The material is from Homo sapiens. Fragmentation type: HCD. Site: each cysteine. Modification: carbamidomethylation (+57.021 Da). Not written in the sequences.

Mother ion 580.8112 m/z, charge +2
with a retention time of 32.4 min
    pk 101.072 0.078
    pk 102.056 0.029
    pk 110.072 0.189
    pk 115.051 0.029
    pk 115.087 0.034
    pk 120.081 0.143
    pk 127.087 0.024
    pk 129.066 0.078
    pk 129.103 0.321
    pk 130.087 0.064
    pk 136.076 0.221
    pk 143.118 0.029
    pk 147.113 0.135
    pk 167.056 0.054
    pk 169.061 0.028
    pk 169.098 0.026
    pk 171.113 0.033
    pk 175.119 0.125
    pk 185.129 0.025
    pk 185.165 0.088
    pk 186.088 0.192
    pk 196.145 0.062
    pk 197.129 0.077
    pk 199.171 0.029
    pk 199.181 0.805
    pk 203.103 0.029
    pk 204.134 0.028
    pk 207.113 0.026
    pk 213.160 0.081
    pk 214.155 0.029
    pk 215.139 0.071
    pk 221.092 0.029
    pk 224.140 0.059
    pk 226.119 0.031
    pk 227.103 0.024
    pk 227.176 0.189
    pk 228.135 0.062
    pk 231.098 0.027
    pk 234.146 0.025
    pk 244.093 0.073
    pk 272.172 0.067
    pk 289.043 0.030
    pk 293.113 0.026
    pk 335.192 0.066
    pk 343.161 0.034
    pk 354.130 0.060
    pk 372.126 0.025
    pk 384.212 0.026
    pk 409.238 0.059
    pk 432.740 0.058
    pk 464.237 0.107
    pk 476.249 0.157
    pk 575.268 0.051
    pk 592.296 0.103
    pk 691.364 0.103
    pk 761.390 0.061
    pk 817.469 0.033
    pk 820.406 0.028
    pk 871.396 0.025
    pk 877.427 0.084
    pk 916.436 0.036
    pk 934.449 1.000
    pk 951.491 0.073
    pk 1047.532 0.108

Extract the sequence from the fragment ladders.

From precursor m/z 580.8112 and charge 2+, the neutral mass comes to 1159.608 Da.

y ions: C-terminus first, starting mass water plus a proton (19.018):
y1 147.113: +128.095 = K
y2 234.146: +87.033 = S
y3 335.192: +101.046 = T
y4 464.237: +129.045 = E
y5 592.296: +128.059 = Q
y6 691.364: +99.068 = V
y7 820.406: +129.042 = E
y8 877.427: +57.021 = G
y9 934.449: +57.022 = G
y10 1047.532: +113.083 = L/I
Last y -> MH+ (whole peptide): 113.08 = L/I

The matched peptide is LLGGEVQETSK, calculated mass 1159.608 Da. Note that the steps do not separate L from I.

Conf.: near certain, 99%
Assignments:
m/z 101.072: Imm-Q
m/z 102.056: Imm-E
m/z 115.051: int GG
m/z 129.103: y1-H2O
m/z 130.087: y1-NH3
m/z 143.118: int LG-CO
m/z 147.113: y1
m/z 171.113: int LG
m/z 199.181: a2
m/z 203.103: int ET-CO
m/z 227.176: b2
m/z 228.135: int VQ
m/z 231.098: int ET
m/z 234.146: y2
m/z 244.093: int GGE
m/z 335.192: y3
m/z 343.161: int GGEV
m/z 464.237: y4
m/z 575.268: y5-NH3
m/z 592.296: y5
m/z 691.364: y6
m/z 820.406: y7
m/z 877.427: y8
m/z 916.436: y9-H2O
m/z 934.449: y9
m/z 1047.532: y10